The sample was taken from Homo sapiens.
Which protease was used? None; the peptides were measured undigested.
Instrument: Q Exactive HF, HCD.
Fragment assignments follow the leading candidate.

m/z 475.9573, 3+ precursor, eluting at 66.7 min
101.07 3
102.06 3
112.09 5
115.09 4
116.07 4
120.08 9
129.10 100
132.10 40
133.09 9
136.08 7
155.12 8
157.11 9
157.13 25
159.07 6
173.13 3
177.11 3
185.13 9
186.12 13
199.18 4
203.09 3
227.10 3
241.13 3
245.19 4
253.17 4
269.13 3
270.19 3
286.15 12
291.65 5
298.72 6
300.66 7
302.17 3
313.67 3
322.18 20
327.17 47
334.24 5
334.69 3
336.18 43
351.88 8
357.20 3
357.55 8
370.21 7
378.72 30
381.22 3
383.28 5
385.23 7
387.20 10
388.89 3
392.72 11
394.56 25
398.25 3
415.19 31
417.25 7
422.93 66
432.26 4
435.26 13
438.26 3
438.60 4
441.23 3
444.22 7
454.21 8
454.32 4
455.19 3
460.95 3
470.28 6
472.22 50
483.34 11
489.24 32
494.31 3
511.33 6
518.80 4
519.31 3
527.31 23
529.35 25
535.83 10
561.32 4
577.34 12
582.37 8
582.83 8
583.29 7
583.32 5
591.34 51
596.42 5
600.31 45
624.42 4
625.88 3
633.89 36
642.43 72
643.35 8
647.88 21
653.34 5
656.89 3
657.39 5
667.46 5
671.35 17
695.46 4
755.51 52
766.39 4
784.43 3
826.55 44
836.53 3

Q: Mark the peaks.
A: 132.10 = y1, 245.19 = y2, 529.35 = y4, 642.43 = y5, 755.51 = y6, 826.55 = y7, 286.15 = b2, 415.19 = b3, 472.22 = b4, 600.31 = b5, 300.66 = b5++, 671.35 = b6, 336.18 = b6++, 784.43 = b7, 392.72 = b7++, 527.31 = b9++, 591.34 = b10++, 647.88 = b11++, 511.33 = y4-H2O, 269.13 = b2-NH3, 454.21 = b4-H2O, 455.19 = b4-NH3, 583.29 = b5-NH3, 291.65 = b5-H2O++, 653.34 = b6-H2O, 327.17 = b6-H2O++, 518.80 = b9-NH3++, 582.83 = b10-NH3++, 387.20 = a3, 444.22 = a4, 643.35 = a6, 470.28 = prec-NH3+++, 157.13 = int AL-CO, 185.13 = int AL, 186.12 = int GK, 270.19 = int LR, 383.28 = int LLR, 398.25 = int LRQ, 454.32 = int ALLR, 101.07 = imm. Q, 102.06 = imm. E, 112.09 = imm. R-NH3

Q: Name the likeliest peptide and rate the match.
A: REEGKALLRQIL
Probability: 99%